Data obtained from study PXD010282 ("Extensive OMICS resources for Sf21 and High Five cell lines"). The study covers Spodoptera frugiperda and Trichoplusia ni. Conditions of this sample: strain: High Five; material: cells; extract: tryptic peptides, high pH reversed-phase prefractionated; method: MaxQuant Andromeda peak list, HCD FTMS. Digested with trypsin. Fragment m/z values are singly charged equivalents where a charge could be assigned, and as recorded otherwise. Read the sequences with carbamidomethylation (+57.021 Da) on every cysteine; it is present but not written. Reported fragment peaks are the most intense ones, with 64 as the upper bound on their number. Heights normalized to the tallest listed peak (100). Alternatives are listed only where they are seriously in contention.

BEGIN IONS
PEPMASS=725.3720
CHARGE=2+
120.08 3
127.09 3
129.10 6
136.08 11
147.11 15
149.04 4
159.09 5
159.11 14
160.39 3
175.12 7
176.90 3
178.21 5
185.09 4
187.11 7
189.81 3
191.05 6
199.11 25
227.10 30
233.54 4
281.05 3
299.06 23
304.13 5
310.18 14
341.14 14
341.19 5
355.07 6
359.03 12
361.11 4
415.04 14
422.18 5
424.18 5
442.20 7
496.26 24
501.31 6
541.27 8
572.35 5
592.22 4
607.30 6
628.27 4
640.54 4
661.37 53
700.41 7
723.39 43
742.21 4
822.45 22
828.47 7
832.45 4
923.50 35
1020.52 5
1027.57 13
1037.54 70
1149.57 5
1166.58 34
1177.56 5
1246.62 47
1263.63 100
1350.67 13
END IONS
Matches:
1. VSPENTVVQWYK (prob. 99%)
Modifications: none
Formula: C67H100N16O20
Calculated mass: 1448.7300 Da
Matched intensity: 70%
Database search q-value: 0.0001
Protein: Hemolin (LOC113505655, A0A7E5WUP1)
Observed mass: 1448.729 Da
Order not fixed by the main ion series: V8-Q9
Peak labels:
| m/z | ion |
|---|---|
| 147.11 | y1 |
| 310.18 | y2 |
| 496.26 | y3 |
| 723.39 | y5 |
| 822.45 | y6 |
| 923.50 | y7 |
| 1037.54 | y8 |
| 1166.58 | y9 |
| 1263.63 | y10 |
| 1350.67 | y11 |
| 187.11 | b2 |
| 129.10 | y1-H2O |
| 607.30 | y4-NH3 |
| 1020.52 | y8-NH3 |
| 1149.57 | y9-NH3 |
| 1246.62 | y10-NH3 |
| 159.11 | a2 |
| 185.09 | int. SP |
| 199.11 | int. PE-CO |
| 227.10 | int. PE |
| 341.14 | int. PEN |
| 541.27 | int. PENTV |
| 136.08 | Y immonium |
| 159.09 | W immonium |